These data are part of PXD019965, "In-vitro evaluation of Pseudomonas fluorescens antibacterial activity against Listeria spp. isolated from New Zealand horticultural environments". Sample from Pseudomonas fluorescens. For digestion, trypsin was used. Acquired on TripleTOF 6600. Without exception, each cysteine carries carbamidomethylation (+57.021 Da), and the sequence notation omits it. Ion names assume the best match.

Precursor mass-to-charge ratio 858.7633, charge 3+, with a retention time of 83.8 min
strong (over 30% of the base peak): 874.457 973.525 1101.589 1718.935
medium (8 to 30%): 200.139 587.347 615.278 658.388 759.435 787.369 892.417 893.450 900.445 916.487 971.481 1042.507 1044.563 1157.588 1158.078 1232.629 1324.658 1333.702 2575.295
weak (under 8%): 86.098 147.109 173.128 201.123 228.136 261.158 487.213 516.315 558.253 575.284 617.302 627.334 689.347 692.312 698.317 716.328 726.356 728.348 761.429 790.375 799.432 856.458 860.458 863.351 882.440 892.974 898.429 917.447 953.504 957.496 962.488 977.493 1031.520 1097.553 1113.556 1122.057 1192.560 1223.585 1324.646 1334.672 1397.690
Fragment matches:
516.315  y4
587.347  y5
658.388  y6
759.435  y7
874.457  y8
973.525  y9
1044.563  y10
1101.589  y11
1232.629  y12
1333.702  y13
487.213  b5
615.278  b7
716.328  b8
787.369  b9
900.445  b10
971.481  b11
1042.507  b12
1113.556  b13
856.458  y8-H2O
698.317  b8-H2O
882.440  b10-H2O
1223.585  b14-H2O
1324.646  b15-H2O
228.136  int GAV
86.098  imm. L/I
Proposed sequence: ATDAQGATALAAAQTMGAVDTAAQLQK, probability 99%
Monoisotopic mass: 2573.2755 Da
Precursor error: -2.9 ppm
Explained intensity: 57%
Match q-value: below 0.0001
Residues the ladder does not order: A1-Q5, G6-A7, Q24-K27